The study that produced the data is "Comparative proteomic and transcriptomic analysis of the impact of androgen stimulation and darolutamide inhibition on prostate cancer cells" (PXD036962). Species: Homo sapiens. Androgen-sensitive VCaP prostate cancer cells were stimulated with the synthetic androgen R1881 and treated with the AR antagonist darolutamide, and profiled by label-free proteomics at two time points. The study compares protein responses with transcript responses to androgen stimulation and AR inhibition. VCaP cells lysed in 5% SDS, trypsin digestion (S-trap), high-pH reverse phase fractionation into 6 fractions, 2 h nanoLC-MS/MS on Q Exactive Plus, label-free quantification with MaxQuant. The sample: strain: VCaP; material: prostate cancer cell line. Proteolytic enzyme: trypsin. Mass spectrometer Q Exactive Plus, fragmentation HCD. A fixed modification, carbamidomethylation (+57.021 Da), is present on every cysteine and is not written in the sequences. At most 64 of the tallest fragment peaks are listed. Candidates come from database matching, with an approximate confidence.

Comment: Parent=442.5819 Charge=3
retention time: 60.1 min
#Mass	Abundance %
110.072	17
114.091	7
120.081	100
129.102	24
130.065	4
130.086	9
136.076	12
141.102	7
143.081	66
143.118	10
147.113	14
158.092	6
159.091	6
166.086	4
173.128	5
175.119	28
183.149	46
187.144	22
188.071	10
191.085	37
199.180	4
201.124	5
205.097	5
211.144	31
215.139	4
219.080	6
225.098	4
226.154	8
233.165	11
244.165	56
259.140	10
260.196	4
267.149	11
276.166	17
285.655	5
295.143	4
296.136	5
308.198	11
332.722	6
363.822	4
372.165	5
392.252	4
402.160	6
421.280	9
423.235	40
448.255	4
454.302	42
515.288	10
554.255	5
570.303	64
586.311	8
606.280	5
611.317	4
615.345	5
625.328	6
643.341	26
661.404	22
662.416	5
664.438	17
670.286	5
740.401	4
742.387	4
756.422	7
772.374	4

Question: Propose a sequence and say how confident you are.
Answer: KLASDAGIFFTR (good, 90%)

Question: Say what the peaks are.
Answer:
120.081	imm(F)
158.092	y1-NH3
175.119	y1
259.140	y2-NH3
276.166	y2
285.655	y4++
423.235	y3
570.303	y4
615.345	a7
625.328	b7-H2O
643.341	b7
756.422	b8